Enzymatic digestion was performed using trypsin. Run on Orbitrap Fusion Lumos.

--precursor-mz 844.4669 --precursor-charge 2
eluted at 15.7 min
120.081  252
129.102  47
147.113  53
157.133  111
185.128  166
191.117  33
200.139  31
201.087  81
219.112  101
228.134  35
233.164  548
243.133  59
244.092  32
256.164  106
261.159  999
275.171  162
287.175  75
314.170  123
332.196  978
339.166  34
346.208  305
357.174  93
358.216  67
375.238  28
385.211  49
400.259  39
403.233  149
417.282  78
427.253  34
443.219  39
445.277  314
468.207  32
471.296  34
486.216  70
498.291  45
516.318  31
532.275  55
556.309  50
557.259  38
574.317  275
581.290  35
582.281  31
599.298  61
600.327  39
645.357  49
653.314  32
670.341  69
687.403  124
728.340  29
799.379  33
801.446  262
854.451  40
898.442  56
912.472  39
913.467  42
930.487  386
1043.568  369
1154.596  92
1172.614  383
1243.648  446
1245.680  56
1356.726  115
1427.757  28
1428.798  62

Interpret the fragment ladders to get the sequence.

Given a precursor m/z of 844.4669 and a charge of 2+, the neutral mass equals 1686.919 Da.

From a start of water plus a proton (19.018), the y ions read from the C-terminal end:
y1 147.113: +128.095 = K
y 275.171: +128.058 = a gap that fits Q, or A + G (order open)
y 346.208: +71.037 = A
y 574.317: +228.109 = a gap that fits D + L/I, or E + V, or M + P (order open)
y 687.403: +113.086 = L/I
y 801.446: +114.043 = N
y 930.487: +129.041 = E
y 1043.568: +113.081 = L/I
y 1172.614: +129.046 = E
y 1356.726: +184.112 = a gap that fits A + L/I (order open)
y 1427.757: +71.031 = A
Step from the final y ion to the whole peptide (MH+): 260.17 = a gap that fits F + L/I (order open)

The b series is read from the N-terminus and starts from a proton (1.007):
b2 261.159: +260.152 = a gap that fits F + L/I (order open)
b3 332.196: +71.037 = A
b4 445.277: +113.081 = L/I
b5 516.318: +71.041 = A
b6 645.357: +129.039 = E
b 1243.648: +598.291 = a stretch that the mass alone does not identify

Joining the ladders at b 1243.648 and y 574.317: 129.03 = E
Joining the ladders at b 1243.648 and y 346.208: 99.08 = V

These steps get as far as {260.152}ALAELENLEVA{128.058}K, leaving the gaps open. Mass does not tell L from I, so L stands for either.

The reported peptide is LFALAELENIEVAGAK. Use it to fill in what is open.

Gap 260.152 -> LF (260.152)
Gap 128.058 -> GA (128.059)
Peptide mass: 1686.919 Da (calculated).

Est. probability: 0.99
Assigned peaks: 147.113 is y1, 275.171 is y3, 346.208 is y4, 574.317 is y6, 687.403 is y7, 801.446 is y8, 930.487 is y9, 1043.568 is y10, 1172.614 is y11, 1356.726 is y13, 1427.757 is y14, 261.159 is b2, 332.196 is b3, 445.277 is b4, 516.318 is b5, 645.357 is b6, 1243.648 is b11, 129.102 is y1-H2O, 200.139 is y2-H2O, 556.309 is y6-H2O, 912.472 is y9-H2O, 913.467 is y9-NH3, 1154.596 is y11-H2O, 233.164 is a2, 417.282 is a4, 157.133 is internal AL-CO, 185.128 is internal AL, 191.117 is internal FA-CO, 201.087 is internal AE, 219.112 is internal FA, 228.134 is internal NI, 243.133 is internal EL, 244.092 is internal EN, 256.164 is internal ALA, 314.170 is internal LAE, 339.166 is internal LEN-H2O, 357.174 is internal LEN, 403.233 is internal FALA, 427.253 is internal LAEL, 486.216 is internal ELEN, 120.081 is immonium F